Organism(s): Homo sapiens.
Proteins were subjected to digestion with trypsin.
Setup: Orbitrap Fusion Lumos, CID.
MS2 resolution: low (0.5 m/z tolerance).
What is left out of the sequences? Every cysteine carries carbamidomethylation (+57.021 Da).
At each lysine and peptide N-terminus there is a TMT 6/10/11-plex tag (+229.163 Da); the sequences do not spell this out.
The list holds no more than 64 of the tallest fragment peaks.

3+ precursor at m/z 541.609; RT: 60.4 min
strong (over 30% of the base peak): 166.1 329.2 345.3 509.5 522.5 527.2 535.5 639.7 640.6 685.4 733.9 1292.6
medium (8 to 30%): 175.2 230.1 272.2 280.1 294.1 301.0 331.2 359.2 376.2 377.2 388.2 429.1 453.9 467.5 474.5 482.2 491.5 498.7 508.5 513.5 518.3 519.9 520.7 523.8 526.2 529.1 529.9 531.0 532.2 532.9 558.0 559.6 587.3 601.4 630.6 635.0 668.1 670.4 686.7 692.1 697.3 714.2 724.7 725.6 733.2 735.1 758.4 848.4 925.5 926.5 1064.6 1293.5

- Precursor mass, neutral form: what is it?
  Neutral mass = 3 × (m/z − 1.00728) = 1621.805 Da.

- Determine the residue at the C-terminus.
  Arginine (R)

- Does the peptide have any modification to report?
  No, none to report.

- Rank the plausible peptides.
  DWPGYSEIDRR (confident)

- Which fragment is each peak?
  175.2 y1+ | 331.2 y2+ | 166.1 y2++ | 559.6 y4+ | 388.2 y6++ | 498.7 y8++ | 639.7 y10++ | 345.3 b1+ | 685.4 b4+ | 848.4 b5+ | 1064.6 b7+ | 532.9 b7++ | 1292.6 b9+ | 724.7 b10++ | 523.8 b7-H2O++ | 535.5 prec-H2O+++ | 1293.5 b9+ iso1

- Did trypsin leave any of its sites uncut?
  The chain stayed uncut after R10, which makes 1.

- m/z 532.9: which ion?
  The ion b7++ accounts for m/z 532.9: the first 7 residues (DWPGYSE), charge 2+.

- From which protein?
  RNA polymerase II elongation factor ELL2 (ELL2, O00472), residues 271 to 281.

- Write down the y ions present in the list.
  y1, y2, y4, y6, y8 and y10.